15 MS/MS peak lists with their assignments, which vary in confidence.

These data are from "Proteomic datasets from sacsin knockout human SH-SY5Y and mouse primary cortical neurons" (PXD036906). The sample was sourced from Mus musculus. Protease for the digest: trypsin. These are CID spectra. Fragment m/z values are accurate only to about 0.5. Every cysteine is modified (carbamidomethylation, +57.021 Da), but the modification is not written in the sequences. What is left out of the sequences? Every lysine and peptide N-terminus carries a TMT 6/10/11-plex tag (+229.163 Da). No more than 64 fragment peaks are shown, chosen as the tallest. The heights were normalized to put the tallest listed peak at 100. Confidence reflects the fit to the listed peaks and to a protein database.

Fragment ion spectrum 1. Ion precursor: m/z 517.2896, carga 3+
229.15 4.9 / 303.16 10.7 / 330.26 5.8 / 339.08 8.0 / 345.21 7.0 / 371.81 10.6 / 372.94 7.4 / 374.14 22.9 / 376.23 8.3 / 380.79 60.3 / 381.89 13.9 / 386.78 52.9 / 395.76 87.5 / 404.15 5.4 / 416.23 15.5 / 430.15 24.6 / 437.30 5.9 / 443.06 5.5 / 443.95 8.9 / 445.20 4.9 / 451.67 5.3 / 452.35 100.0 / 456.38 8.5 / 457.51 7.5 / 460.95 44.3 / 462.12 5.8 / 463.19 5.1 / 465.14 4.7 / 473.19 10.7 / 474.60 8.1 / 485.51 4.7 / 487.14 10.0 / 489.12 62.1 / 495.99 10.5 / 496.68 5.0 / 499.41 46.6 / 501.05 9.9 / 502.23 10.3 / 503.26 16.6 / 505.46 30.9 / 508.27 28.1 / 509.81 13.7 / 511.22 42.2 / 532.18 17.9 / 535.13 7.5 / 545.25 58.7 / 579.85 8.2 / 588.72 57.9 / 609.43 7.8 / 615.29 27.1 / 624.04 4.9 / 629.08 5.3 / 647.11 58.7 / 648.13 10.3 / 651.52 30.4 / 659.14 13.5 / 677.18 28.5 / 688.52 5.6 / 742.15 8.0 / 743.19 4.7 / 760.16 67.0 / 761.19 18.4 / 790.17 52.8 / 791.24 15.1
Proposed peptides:
1. VFNSIIDASAQR 99%
Ion assignments: 303.16 = y2, 374.14 = y3, 380.79 = y7(2+), 437.30 = y8(2+), 452.35 = b6(2+), 460.95 = y4, 462.12 = y4 iso1, 509.81 = b7(2+), 511.22 = p-18(3+), 532.18 = y5, 545.25 = b8(2+), 579.85 = b9-18(2+), 588.72 = b9(2+), 615.29 = b10-18(2+), 629.08 = y6-18, 647.11 = y6, 648.13 = y6 iso1, 659.14 = b4-18, 677.18 = b4, 760.16 = y7, 761.19 = y7 iso1, 790.17 = b5, 791.24 = b5 iso1

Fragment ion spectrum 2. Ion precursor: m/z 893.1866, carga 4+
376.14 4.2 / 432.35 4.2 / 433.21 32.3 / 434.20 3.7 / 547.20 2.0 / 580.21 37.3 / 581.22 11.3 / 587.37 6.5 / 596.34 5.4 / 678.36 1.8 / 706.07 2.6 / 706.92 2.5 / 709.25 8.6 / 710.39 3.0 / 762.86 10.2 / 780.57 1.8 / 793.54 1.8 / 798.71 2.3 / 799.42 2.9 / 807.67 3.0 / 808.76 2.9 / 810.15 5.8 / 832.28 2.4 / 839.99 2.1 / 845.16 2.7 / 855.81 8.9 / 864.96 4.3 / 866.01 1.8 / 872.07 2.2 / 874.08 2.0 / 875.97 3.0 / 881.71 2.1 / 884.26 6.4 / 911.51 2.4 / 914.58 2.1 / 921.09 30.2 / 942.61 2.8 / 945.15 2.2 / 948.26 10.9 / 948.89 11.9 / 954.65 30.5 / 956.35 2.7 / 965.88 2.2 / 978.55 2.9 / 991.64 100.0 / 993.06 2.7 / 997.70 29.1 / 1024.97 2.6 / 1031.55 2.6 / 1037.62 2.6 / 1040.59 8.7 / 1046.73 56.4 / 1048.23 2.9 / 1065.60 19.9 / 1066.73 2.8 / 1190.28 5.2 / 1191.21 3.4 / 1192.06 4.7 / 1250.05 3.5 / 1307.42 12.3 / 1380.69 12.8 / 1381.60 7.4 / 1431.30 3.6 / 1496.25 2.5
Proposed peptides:
1. ETFGVNNTVYGIDAMNPSSRDDFTEFGK 99%
Ion assignments: 376.14 = y1, 433.21 = y2, 434.20 = y2 iso1, 580.21 = y3, 581.22 = y3 iso1, 709.25 = y4, 710.39 = y4 iso1, 762.86 = b12(2+), 855.81 = b14(2+), 864.96 = y13(2+), 965.88 = y15(2+), 978.55 = b16(2+), 991.64 = b7, 1192.06 = b20(2+), 1307.42 = b22(2+), 1380.69 = b23(2+), 1431.30 = b24(2+)

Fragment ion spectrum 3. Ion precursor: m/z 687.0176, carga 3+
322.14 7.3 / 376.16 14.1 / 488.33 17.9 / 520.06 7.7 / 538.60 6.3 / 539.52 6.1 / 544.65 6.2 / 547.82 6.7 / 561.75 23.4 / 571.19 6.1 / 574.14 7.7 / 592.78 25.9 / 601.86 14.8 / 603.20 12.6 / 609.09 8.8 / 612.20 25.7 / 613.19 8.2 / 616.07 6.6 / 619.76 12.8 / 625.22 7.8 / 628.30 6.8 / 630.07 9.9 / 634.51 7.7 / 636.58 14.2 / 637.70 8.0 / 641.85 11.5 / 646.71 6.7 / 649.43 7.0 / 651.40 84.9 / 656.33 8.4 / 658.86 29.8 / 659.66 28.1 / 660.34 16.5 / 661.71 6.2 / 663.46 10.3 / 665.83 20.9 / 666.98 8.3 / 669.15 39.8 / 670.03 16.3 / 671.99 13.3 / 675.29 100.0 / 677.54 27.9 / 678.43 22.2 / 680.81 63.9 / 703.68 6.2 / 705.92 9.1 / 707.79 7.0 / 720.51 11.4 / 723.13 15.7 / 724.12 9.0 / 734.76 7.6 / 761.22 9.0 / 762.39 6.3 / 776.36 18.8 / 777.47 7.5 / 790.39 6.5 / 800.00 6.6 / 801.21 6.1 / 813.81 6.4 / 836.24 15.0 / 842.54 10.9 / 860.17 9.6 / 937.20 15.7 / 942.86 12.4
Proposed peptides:
1. WPYQNGFTLNTWFR 90%
Ion assignments: 322.14 = y2, 561.75 = b7(2+), 571.19 = y9(2+), 609.09 = y4, 612.20 = b8(2+), 628.30 = y10(2+), 669.15 = b9(2+), 680.81 = p-18(3+), 723.13 = y5, 724.12 = y5 iso1, 776.36 = b11(2+), 836.24 = y6, 937.20 = y7, 942.86 = b13(2+)

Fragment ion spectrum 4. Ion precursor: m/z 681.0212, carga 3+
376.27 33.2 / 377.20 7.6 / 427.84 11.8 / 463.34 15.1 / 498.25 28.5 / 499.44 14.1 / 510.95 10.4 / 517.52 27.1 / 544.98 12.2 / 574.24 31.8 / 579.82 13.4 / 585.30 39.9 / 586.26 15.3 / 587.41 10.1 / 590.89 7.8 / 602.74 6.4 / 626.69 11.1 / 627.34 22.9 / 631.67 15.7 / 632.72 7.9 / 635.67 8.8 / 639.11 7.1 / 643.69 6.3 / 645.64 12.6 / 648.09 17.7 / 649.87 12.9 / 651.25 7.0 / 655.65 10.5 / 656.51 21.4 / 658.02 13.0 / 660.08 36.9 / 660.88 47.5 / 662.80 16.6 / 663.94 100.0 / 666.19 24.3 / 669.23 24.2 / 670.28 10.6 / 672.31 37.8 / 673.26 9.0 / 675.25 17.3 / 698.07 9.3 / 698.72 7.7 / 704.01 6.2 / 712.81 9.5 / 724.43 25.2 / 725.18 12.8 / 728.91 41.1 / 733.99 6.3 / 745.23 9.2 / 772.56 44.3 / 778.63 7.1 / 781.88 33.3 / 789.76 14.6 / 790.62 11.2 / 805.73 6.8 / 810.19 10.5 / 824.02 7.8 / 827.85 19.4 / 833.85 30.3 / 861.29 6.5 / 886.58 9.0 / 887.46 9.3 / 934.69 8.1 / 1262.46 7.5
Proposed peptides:
1. MILTGDCCYLSPLLR 90%
Ion assignments: 498.25 = y4, 510.95 = b7(2+), 585.30 = y5, 586.26 = y5 iso1, 590.89 = b8(2+), 672.31 = b9(2+), 675.25 = p-18(3+), 728.91 = b10(2+), 772.56 = b11(2+), 861.29 = y7

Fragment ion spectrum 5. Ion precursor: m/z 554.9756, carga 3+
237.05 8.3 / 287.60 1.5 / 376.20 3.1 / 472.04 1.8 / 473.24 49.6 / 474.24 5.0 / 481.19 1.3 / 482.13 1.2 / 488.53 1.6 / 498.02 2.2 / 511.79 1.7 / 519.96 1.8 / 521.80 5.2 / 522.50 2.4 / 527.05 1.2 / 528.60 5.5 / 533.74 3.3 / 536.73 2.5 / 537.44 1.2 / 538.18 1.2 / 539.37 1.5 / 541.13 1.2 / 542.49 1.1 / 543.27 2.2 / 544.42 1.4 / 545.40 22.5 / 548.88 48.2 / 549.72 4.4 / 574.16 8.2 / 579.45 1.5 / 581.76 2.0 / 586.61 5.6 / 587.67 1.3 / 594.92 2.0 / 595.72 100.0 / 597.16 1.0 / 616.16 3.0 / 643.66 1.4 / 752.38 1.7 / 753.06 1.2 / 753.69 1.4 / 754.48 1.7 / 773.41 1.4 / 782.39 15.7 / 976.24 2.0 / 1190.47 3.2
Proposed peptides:
1. VVCDGTDLTPK 99%
Ion assignments: 237.05 = y2(2+), 376.20 = y1, 473.24 = y2, 474.24 = y2 iso1, 545.40 = b8(2+), 548.88 = p-18(3+), 574.16 = y3, 586.61 = b9-18(2+), 595.72 = b9(2+), 976.24 = b7, 1190.47 = b9

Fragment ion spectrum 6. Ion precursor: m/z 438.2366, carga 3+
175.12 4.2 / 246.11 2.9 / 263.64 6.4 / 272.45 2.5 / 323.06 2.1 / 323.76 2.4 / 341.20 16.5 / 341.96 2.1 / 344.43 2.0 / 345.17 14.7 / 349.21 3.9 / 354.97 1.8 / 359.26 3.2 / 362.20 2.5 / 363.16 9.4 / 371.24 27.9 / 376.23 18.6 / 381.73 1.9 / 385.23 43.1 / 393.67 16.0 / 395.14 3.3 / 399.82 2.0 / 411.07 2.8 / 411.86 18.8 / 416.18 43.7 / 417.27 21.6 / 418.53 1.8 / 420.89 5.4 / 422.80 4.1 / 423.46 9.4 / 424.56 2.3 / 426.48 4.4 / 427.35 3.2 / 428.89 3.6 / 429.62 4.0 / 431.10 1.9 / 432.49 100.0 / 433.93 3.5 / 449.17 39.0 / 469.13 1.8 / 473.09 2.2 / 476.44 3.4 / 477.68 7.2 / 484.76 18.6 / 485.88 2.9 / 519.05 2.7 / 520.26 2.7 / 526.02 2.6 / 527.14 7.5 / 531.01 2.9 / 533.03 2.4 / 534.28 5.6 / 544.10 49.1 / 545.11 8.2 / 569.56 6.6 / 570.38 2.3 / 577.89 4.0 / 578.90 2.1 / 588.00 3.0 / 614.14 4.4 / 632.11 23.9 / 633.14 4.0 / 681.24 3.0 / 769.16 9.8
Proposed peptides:
1. DWTHQGIAR 99%
Ion assignments: 272.45 = y5(2+), 341.20 = y6(2+), 345.17 = b1, 376.23 = b4-18(2+), 385.23 = b4(2+), 416.18 = y4, 449.17 = b5(2+), 477.68 = b6(2+), 484.76 = y8(2+), 531.01 = b2, 544.10 = y5, 545.11 = y5 iso1, 614.14 = b3-18, 632.11 = b3, 633.14 = b3 iso1, 681.24 = y6, 769.16 = b4

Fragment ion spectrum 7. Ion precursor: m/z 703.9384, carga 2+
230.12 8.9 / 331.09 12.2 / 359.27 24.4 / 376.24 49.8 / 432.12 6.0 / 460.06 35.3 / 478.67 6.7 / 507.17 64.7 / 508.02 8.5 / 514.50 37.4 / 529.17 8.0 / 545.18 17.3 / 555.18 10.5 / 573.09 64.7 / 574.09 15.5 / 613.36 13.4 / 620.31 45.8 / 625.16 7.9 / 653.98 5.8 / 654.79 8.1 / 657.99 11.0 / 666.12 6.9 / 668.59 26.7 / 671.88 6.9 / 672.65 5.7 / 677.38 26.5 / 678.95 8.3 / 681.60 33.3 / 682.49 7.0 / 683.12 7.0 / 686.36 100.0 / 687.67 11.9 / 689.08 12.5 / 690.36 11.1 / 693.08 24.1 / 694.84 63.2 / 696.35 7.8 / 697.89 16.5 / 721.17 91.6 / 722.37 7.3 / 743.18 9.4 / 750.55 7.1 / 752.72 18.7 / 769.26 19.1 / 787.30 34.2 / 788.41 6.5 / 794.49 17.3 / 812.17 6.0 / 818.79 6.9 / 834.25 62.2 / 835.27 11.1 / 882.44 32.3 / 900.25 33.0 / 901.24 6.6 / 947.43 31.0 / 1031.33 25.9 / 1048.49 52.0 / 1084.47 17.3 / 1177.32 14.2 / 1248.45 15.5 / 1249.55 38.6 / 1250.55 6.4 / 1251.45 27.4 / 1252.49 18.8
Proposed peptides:
1. ETLITIMK 99%
Ion assignments: 331.09 = a1, 359.27 = b1 or y1-17, 376.24 = y1, 432.12 = a2, 460.06 = b2, 507.17 = y2, 508.02 = y2 iso1, 545.18 = a3, 555.18 = b3-18, 573.09 = b3, 574.09 = b3 iso1, 620.31 = y3, 686.36 = b4, 694.84 = p-18(2+), 721.17 = y4, 769.26 = b5-18, 787.30 = b5, 788.41 = b5 iso1, 834.25 = y5, 835.27 = y5 iso1, 882.44 = b6-18, 900.25 = b6, 901.24 = b6 iso1, 947.43 = y6, 1031.33 = b7, 1048.49 = y7

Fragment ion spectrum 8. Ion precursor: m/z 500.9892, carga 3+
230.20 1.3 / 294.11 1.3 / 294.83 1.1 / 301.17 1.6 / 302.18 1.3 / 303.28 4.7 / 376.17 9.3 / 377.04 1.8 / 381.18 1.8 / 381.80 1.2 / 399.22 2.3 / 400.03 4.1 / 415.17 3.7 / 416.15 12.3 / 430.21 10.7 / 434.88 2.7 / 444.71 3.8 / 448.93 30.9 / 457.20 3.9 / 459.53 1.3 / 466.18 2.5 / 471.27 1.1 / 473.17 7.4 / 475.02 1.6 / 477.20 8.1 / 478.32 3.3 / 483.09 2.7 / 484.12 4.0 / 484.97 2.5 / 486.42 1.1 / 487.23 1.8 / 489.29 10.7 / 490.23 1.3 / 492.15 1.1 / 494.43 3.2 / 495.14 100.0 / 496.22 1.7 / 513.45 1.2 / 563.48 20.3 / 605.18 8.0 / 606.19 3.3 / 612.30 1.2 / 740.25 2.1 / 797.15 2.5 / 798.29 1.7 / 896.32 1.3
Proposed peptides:
1. VVAIQGVQTK 98%
Ion assignments: 303.28 = y3(2+), 376.17 = y1, 377.04 = y1 iso1, 399.22 = b6(2+), 400.03 = a2, 448.93 = b7(2+), 477.20 = y2, 478.32 = y2 iso1, 495.14 = p-18(3+), 563.48 = b9(2+), 605.18 = y3, 606.19 = y3 iso1, 740.25 = b5

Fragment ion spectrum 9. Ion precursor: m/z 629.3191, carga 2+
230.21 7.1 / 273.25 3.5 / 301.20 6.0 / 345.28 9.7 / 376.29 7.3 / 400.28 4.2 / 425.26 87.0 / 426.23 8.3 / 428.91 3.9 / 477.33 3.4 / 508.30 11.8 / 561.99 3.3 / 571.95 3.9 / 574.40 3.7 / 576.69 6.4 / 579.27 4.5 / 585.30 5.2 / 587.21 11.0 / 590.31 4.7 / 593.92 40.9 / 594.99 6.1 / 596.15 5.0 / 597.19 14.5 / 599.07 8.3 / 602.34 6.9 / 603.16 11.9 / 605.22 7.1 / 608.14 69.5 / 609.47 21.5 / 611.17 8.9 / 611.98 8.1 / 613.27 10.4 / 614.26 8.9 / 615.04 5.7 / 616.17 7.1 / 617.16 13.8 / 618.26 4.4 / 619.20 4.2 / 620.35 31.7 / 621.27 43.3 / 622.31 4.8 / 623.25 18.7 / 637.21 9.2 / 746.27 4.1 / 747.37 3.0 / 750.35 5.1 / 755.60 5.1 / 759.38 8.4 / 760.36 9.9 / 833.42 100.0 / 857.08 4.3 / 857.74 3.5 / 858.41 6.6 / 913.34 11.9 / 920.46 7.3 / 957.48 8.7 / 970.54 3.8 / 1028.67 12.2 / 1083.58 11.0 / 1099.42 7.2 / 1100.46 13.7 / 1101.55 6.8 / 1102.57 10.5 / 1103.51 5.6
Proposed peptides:
1. DYIPDSYR 99%
Ion assignments: 345.28 = b1, 425.26 = y3, 426.23 = y3 iso1, 508.30 = b2, 603.16 = b3-18, 620.35 = p-18(2+), 621.27 = b3, 622.31 = b3 iso1, 637.21 = y5, 750.35 = y6, 833.42 = b5, 913.34 = y7, 920.46 = b6, 1083.58 = b7

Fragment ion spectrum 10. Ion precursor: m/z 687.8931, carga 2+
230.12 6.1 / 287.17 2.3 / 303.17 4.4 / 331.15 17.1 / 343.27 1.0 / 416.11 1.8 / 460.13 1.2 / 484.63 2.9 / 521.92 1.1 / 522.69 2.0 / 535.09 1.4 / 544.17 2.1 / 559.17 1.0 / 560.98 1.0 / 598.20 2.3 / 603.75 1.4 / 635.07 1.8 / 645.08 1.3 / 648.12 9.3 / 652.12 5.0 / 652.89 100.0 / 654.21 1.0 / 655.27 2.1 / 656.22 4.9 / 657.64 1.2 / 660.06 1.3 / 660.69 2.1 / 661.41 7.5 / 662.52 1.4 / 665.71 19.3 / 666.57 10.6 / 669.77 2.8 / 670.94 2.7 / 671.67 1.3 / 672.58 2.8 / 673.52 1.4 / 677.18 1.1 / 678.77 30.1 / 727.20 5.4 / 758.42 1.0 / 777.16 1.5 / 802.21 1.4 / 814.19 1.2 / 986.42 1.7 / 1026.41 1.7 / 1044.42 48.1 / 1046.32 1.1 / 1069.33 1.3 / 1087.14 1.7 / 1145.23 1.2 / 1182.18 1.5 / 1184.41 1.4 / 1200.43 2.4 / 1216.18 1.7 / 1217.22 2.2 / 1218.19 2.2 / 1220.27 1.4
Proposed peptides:
1. TPGLESTATIR 99%
Ion assignments: 303.17 = a1, 331.15 = b1, 522.69 = y10(2+), 544.17 = y5-17, 598.20 = b4, 648.12 = y6, 678.77 = p-18(2+), 727.20 = b5, 1044.42 = y10, 1200.43 = b10

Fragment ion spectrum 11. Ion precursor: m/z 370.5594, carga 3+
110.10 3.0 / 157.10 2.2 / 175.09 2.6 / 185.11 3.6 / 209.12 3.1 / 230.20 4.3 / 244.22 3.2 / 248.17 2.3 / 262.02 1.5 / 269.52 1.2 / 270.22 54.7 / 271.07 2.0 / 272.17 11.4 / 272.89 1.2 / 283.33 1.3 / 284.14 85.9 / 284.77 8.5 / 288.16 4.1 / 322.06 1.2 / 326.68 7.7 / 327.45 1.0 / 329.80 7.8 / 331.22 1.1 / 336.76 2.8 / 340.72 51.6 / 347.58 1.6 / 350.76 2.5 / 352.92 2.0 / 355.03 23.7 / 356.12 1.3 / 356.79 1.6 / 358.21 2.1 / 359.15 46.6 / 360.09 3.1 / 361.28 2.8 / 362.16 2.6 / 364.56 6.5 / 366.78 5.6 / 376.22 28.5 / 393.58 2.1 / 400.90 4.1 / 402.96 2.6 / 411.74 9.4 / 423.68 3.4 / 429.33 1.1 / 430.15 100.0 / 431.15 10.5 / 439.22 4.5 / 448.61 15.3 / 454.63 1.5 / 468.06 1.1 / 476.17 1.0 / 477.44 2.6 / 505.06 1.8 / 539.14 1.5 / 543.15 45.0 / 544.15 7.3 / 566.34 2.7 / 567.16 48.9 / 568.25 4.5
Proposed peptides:
1. EAHLAALR 99%
Ion assignments: 110.10 = imm. H, 175.09 = y1, 272.17 = y5(2+), 284.14 = b3(2+), 288.16 = y2, 340.72 = b4(2+) or y6(2+), 359.15 = y3 or b1, 376.22 = y7(2+) or b5(2+), 411.74 = b6(2+), 430.15 = y4 or b2, 543.15 = y5, 544.15 = y5 iso1, 567.16 = b3, 568.25 = b3 iso1

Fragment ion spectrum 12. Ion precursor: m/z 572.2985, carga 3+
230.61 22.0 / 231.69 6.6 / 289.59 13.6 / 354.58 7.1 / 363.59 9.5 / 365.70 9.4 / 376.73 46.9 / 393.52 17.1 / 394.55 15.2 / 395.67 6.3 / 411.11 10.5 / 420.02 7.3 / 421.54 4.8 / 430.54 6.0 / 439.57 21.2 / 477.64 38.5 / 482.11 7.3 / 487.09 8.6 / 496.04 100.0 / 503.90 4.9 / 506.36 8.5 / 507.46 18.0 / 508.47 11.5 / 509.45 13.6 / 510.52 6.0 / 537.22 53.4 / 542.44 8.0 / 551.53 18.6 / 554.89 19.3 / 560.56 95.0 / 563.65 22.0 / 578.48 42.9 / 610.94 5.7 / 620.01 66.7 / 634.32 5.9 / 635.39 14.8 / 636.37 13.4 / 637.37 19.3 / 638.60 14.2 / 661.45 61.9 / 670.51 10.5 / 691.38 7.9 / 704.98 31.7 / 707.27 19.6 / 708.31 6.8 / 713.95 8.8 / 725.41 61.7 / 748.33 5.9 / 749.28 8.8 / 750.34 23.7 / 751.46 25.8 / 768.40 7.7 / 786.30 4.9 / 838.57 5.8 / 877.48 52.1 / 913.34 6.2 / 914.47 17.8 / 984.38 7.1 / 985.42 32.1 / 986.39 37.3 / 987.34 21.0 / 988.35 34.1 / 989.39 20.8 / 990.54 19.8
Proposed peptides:
1. VSSSTGEIFTTSNR 99%
Ion assignments: 420.02 = y7(2+), 439.57 = b7(2+), 496.04 = b8(2+), 503.90 = y9-18(2+), 560.56 = b9-18(2+), 563.65 = y10(2+), 578.48 = y5, 610.94 = b10-18(2+), 620.01 = b10(2+), 661.45 = b11-18(2+), 670.51 = b11(2+), 691.38 = b5, 704.98 = b12-18(2+), 713.95 = b12(2+), 725.41 = y6, 748.33 = b6, 838.57 = y7, 877.48 = b7

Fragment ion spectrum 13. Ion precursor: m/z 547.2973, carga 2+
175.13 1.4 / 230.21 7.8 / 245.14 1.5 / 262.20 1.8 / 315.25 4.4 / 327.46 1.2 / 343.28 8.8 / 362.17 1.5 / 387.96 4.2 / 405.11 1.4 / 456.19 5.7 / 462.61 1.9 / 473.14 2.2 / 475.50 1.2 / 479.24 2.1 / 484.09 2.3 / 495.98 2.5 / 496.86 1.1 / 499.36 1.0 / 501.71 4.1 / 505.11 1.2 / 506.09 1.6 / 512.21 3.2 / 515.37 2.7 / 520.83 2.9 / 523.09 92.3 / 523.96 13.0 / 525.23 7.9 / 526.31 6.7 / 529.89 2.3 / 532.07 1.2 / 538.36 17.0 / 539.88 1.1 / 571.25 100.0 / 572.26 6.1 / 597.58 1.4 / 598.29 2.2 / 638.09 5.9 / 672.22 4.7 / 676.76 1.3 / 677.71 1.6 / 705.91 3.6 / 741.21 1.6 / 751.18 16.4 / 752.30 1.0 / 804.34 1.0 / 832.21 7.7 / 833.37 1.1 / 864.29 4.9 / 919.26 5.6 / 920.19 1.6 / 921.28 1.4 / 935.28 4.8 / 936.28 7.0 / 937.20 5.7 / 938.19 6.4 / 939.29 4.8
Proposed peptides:
1. ILDTCSR 98%
Ion assignments: 315.25 = a1, 343.28 = b1, 456.19 = b2, 523.09 = y4, 523.96 = y4 iso1, 538.36 = p-18(2+), 571.25 = b3, 572.26 = b3 iso1, 638.09 = y5, 672.22 = b4, 751.18 = y6, 752.30 = y6 iso1, 832.21 = b5, 833.37 = b5 iso1, 919.26 = b6, 920.19 = b6 iso1

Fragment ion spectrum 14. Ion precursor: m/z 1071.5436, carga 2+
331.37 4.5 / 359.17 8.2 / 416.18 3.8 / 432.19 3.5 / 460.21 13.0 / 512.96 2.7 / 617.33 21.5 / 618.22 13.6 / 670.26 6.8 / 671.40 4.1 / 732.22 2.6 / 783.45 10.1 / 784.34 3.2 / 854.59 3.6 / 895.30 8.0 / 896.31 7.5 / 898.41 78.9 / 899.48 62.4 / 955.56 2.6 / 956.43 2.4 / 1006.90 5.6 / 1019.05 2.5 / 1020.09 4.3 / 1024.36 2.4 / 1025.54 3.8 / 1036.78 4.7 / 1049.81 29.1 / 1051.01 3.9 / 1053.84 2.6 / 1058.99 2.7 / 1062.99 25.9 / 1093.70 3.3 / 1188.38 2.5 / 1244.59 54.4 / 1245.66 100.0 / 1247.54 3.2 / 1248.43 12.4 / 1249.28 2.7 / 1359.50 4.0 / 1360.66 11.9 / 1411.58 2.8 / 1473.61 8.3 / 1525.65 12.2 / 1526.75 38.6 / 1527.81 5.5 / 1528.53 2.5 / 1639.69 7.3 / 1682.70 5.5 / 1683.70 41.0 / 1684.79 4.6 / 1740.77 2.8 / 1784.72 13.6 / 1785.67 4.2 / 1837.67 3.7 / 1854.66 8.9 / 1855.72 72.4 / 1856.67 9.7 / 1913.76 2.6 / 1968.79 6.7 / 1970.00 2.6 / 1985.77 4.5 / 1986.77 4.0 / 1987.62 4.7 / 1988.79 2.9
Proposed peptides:
1. ETPILDGYEYDITDLR 99%
Ion assignments: 359.17 = b1, 432.19 = a2, 460.21 = b2, 617.33 = y5, 670.26 = b4, 732.22 = y6, 783.45 = b5, 784.34 = b5 iso1, 895.30 = y7, 898.41 = b6, 955.56 = b7, 1024.36 = y8, 1244.59 = y10, 1247.54 = b9, 1359.50 = y11, 1525.65 = b11, 1682.70 = y14, 1854.66 = b14

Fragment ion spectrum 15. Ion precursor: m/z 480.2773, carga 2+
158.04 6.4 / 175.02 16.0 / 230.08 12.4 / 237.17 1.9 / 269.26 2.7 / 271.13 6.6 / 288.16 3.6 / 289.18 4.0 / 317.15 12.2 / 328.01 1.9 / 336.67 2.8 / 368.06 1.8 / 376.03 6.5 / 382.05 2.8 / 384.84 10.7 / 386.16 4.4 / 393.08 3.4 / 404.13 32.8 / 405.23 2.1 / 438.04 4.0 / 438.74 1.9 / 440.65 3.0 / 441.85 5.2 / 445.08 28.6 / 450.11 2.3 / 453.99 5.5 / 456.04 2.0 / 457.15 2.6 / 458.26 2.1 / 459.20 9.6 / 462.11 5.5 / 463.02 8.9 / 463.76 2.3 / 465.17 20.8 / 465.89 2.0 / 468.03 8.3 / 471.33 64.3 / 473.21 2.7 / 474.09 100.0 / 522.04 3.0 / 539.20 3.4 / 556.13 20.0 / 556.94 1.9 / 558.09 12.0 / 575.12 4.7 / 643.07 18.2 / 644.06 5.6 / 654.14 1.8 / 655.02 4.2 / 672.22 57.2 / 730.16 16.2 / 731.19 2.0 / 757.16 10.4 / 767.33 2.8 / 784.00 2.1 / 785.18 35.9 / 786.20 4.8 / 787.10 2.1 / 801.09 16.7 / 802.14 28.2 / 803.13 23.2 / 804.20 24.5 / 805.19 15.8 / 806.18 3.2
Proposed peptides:
1. SSPGNLR 50%
2. SSPGNIR 50%
Leucine and isoleucine cannot be told apart here.
Ion assignments for the first candidate: 158.04 = y1-17, 175.02 = y1, 230.08 = y4(2+), 271.13 = y2-17, 288.16 = y2, 289.18 = a1, 317.15 = b1, 376.03 = a2, 386.16 = b2-18, 404.13 = b2, 405.23 = b2 iso1, 459.20 = y4, 471.33 = p-18(2+), 473.21 = a3, 539.20 = y5-17, 556.13 = y5, 556.94 = y5 iso1, 558.09 = b4, 643.07 = y6, 644.06 = y6 iso1, 672.22 = b5, 767.33 = b6-18, 785.18 = b6, 786.20 = b6 iso1